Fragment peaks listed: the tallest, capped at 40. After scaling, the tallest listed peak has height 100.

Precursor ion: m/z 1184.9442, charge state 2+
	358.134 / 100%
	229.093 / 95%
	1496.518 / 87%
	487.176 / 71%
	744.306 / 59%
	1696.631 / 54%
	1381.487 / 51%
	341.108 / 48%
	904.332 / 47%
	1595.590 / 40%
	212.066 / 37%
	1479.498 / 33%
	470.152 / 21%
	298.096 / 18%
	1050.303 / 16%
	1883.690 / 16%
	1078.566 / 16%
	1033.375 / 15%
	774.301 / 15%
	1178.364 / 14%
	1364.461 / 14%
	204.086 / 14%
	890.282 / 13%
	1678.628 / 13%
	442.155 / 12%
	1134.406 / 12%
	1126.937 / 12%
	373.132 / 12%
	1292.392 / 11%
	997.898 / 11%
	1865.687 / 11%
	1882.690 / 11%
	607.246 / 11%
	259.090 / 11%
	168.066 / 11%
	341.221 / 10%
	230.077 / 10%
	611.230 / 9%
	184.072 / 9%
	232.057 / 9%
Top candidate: NNEEWTVDSC(+57.02)TEC(+57.02)HC(+57.02)QNSV
Confidence: 99%
Elemental formula: C92H137N29O39S3; Theoretical neutral mass: 2367.8791 Da; Share of listed intensity explained: 82%; Bond coverage: 11 of 18; From protein: Thrombospondin-1 (THBS1, P07996); Neutral mass: 2367.874 Da; Order not shown by the fragments: S9-T11, C15-V19
Identified fragments:
- 607.246: y5
- 744.306: y6
- 904.332: y7
- 1033.375: y8
- 1381.487: y11
- 1496.518: y12
- 1595.590: y13
- 1696.631: y14
- 1882.690: y15
- 229.093: b2
- 358.134: b3
- 487.176: b4
- 774.301: b6
- 1364.461: y11-NH3
- 1479.498: y12-NH3
- 1678.628: y14-H2O
- 1865.687: y15-NH3
- 212.066: b2-NH3
- 341.108: b3-NH3
- 470.152: b4-NH3
- 259.090: int(EE)
- 298.096: int(C(+57.02)H)
- 373.132: int(NEE)
- 1883.690: y15 M+1

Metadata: Sample origin: Homo sapiens. The sample: clinical group: rheumatoid arthritis; material: CD14+ monocytes; treatment: tocilizumab; time: 4 months; method: LC-MS/MS Q Exactive. Precursor fragmentation: HCD.